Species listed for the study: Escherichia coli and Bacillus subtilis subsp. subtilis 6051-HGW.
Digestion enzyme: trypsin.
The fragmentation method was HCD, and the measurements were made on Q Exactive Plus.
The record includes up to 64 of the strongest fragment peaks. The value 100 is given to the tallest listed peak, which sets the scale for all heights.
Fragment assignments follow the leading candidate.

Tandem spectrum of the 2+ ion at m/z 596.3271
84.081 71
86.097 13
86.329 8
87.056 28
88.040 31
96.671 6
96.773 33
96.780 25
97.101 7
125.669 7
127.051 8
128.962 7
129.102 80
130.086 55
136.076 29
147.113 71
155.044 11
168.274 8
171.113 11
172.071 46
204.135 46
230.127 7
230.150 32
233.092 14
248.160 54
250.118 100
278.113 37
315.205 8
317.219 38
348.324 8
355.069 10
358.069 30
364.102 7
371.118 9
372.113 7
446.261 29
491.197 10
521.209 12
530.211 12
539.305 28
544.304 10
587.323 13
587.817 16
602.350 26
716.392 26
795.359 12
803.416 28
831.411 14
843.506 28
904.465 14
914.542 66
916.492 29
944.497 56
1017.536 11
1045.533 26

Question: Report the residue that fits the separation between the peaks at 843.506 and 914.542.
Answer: The step is 71.036; alanine (A) has residue mass 71.037 and matches it.

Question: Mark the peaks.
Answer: a2+ = 250.118, y1-H2O+ = 129.102, y1+ = 147.113, K-NH3 immonium = 84.081, y9+ = 914.542, b9+ = 944.497, y1-NH3+ = 130.086, y2+ = 248.160, b2+ = 278.113, y2-H2O+ = 230.150, Y immonium = 136.076, a8+ = 803.416, y8+ = 843.506, y10++ = 539.305, a1+ = 87.056, b10+ = 1045.533, prec-NH3++ = 587.817, b8+ = 831.411, prec-H2O++ = 587.323, L/I immonium = 86.097

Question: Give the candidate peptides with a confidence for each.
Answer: NYAGRPTALTK
Match probability: 99%
Also possible: none found
Apparently also in the isolation window: NGDTSNGVELGK (2+), giving b2+ = 172.071, y2+ = 204.135, y3+ = 317.219, y4+ = 446.261, y6+ = 602.350, y7+ = 716.392